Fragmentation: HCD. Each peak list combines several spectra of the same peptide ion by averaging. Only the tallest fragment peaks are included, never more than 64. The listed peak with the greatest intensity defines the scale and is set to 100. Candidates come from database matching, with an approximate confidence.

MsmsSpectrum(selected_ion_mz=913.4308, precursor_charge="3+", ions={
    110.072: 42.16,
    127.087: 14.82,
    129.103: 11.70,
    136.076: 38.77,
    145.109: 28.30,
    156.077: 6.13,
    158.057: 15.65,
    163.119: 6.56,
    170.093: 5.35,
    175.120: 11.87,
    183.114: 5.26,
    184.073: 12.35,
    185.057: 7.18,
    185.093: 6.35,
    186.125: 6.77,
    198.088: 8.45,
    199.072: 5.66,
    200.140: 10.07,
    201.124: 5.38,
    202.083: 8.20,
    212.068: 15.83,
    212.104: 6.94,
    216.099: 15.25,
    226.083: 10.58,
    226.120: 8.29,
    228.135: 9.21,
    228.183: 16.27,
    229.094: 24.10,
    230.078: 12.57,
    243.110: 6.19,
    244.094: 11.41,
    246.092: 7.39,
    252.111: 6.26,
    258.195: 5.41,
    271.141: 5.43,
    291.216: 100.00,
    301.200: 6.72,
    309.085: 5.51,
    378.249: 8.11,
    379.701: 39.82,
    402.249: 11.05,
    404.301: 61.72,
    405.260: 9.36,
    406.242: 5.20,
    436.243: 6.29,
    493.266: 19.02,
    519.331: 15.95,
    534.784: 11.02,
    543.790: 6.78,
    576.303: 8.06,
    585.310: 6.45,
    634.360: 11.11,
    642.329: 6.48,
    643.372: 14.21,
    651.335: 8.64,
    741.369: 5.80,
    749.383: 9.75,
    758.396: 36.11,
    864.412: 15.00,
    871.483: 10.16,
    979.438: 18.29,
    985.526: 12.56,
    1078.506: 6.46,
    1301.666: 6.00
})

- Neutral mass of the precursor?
  It comes to 2737.271 Da, via (m/z − 1.00728) × 3.

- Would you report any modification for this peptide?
  Yes, an iTRAQ 4-plex tag on the N-terminus and an iTRAQ 4-plex tag on K21.

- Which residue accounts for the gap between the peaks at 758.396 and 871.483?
  The residue mass of leucine or isoleucine (L/I) is 113.084, which matches the gap of 113.087.

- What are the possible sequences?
  (itraq4)-RLNDDINTTNMNNVDDDDDLK(itraq4)
Confidence in the match: almost certain, 99%

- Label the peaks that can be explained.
  291.216 (y1), 404.301 (y2), 519.331 (y3), 634.360 (y4), 749.383 (y5), 864.412 (y6), 979.438 (y7), 1078.506 (y8), 643.372 (b4), 758.396 (b5), 379.701 (b5^2+), 871.483 (b6), 436.243 (b6^2+), 985.526 (b7), 493.266 (b7^2+), 543.790 (b8^2+), 1301.666 (b10), 651.335 (b10^2+), 741.369 (b5-17), 534.784 (b8-18^2+), 585.310 (b9-18^2+), 642.329 (b10-18^2+), 198.088 (internal NT-18), 200.140 (internal LN-28), 202.083 (internal ND-28), 216.099 (internal NT), 228.135 (internal LN), 229.094 (internal NN), 230.078 (internal ND), 246.092 (internal NM), 145.109 (tag ion)

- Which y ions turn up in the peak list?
  y1, y2, y3, y4, y5, y6, y7 and y8.

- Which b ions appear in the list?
  b4, b5, b6, b7, b8 and b10.

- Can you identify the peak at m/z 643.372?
  For m/z 643.372, the assignment is b4: the first 4 residues (RLND), charge 1+.